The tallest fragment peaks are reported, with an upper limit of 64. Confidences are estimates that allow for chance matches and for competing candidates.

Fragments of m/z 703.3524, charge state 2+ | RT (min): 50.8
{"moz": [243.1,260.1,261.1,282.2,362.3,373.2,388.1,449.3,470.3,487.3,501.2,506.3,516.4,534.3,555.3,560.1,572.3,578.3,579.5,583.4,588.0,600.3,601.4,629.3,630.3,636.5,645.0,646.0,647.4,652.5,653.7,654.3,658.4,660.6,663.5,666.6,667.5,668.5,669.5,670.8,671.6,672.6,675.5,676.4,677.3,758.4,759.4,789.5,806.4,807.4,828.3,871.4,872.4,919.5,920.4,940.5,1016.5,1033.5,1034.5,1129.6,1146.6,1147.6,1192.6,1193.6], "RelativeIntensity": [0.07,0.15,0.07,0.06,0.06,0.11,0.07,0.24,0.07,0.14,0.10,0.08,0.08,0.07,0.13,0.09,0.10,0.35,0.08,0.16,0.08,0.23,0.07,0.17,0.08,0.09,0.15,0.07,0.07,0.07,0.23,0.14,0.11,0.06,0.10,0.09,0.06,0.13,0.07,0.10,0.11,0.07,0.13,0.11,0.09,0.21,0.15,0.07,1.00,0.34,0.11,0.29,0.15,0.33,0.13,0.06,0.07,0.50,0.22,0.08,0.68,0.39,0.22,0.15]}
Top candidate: VC[+57.0215]LNLLDESTNK [confident]
Modified residues: carbamidomethylation on C2
Elemental formula: C58H100N16O22S
Calculated monoisotopic mass: 1404.6919 Da
Precursor error: -1.2 ppm
Matched intensity: 57%
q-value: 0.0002
Species: Trypanosoma cruzi
Peak assignments: {"362.3": "y3 +TNK", "449.3": "y4 +S", "578.3": "y5 +E", "806.4": "y7 +LD", "919.5": "y8 +L", "1033.5": "y9 +N", "1146.6": "y10 +L", "260.1": "b2 +VC[+57.0215]", "373.2": "b3 +L", "487.3": "b4 +N", "600.3": "b5 +L", "828.3": "b7 +LD", "1129.6": "y10-NH3", "645.0": "y11-H2O^2+", "470.3": "b4-NH3", "583.4": "b5-NH3", "940.5": "b8-NH3", "572.3": "a5", "579.5": "y5 iso1", "601.4": "b5 iso1", "807.4": "y7 iso1", "920.4": "y8 iso1", "1034.5": "y9 iso1", "1147.6": "y10 iso1"}

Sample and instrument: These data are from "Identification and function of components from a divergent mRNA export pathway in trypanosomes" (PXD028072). Origin (species): Trypanosoma cruzi Dm28c. The sample: strain: Dm28c; genotype: wild type. The sample was digested using trypsin. The experiment used LTQ Orbitrap XL ETD as its mass spectrometer. Expect fragment mass errors of up to 0.5 m/z.